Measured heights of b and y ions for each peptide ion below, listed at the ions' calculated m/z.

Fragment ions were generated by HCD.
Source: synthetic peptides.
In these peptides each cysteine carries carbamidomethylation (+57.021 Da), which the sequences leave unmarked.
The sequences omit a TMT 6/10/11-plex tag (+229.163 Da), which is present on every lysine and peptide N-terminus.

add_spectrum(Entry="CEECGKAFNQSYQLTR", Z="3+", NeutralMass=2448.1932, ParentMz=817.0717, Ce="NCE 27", mass=np.array([175.119, 276.167, 389.251, 390.201, 517.309, 519.243, 611.802, 647.320, 648.286, 680.373, 720.854, 767.405, 777.876, 792.938, 808.317, 821.449, 841.905, 885.421, 895.463, 901.464, 965.986, 966.953, 1009.506, 1030.507, 1030.982, 1087.524, 1138.048, 1156.575, 1227.612]), rel_int=np.array([0.950, 0.200, 0.140, 0.460, 0.130, 0.490, 0.910, 1.000, 0.520, 0.140, 0.960, 0.370, 0.770, 0.130, 0.100, 0.380, 0.610, 0.510, 0.200, 0.770, 0.550, 0.530, 0.310, 0.580, 0.960, 0.320, 0.540, 0.180, 0.170]), annotation=["y1", "y2", "y3", "b1", "y4", "b2", "b6^2", "b7^2", "b3", "y5", "b8^2", "y6", "b9^2", "y11^2", "b4", "y12^2", "b10^2", "b11^2", "y7", "y13^2", "y14^2", "b12^2", "y8", "y15^2", "b13^2", "b14^2", "b15^2", "y9", "y10"])

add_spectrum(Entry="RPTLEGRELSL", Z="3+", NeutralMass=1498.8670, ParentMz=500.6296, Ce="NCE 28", mass=np.array([132.102, 193.639, 219.134, 292.690, 332.218, 349.232, 386.271, 413.753, 442.264, 520.314, 557.809, 641.377, 674.383, 684.893, 803.426, 916.510, 1114.610]), rel_int=np.array([0.680, 0.347, 1.000, 0.147, 0.067, 0.160, 0.147, 0.880, 0.133, 0.067, 0.120, 0.040, 0.427, 0.067, 0.373, 0.093, 0.093]), annotation=["y1", "b1^2", "y2", "b3^2", "y3", "b4^2", "b1", "b5^2", "b6^2", "b7^2", "y10^2", "b9^2", "y6", "b10^2", "y7", "y8", "y10"])

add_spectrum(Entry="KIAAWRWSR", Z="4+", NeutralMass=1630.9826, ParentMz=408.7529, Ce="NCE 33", mass=np.array([175.119, 262.151, 294.218, 350.760, 386.278, 395.594, 421.797, 431.228, 448.230, 466.746, 486.631, 514.836]), rel_int=np.array([0.500, 0.250, 0.300, 0.500, 0.800, 0.350, 1.000, 0.100, 0.650, 0.150, 0.300, 0.150]), annotation=["y1", "y2", "b1^2", "b2^2", "b3^2", "b6^3", "b4^2", "y6^2", "y3", "y7^2", "b8^3", "b5^2"])

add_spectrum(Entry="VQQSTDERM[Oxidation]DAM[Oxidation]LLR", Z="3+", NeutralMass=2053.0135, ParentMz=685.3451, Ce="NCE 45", mass=np.array([175.119, 288.203, 329.239, 401.287, 457.297, 585.356, 587.307, 672.388, 718.338, 734.387, 753.856, 773.435, 888.462, 1017.505, 1435.668]), rel_int=np.array([1.000, 0.120, 0.510, 0.150, 0.490, 0.290, 0.070, 0.160, 0.060, 0.040, 0.020, 0.090, 0.620, 0.150, 0.020]), annotation=["y1", "y2", "b1", "y3", "b2", "b3", "b8^2", "b4", "b10^2", "y6", "b11^2", "b5", "b6", "b7", "b10"])